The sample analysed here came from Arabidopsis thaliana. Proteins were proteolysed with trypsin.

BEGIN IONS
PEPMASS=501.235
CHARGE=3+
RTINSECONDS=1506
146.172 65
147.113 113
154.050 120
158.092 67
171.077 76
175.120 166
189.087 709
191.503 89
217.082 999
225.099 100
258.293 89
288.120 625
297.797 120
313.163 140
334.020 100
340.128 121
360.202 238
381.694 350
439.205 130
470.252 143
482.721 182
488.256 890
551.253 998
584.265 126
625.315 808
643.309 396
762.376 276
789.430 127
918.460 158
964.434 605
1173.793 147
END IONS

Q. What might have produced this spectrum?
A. SEALHSDHHQQGR
Chance of being right: 99%

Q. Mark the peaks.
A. y1-17 (158.092), y1 (175.120), a2 (189.087), b2 (217.082), internal HS (225.099), b3 (288.120), y5^2 (313.163), internal HSD (340.128), y3 (360.202), y6^2 (381.694), y7^2 (439.205), y8^2 (482.721), y4 (488.256), y9^2 (551.253), y5 (625.315), y11^2 (643.309), y6 (762.376), y8 (964.434)

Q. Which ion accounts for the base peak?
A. m/z 217.082: b2, the first 2 residues (SE), charge 1+.

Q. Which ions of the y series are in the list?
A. y1, y3, y4, y5, y6, y7, y8, y9 and y11.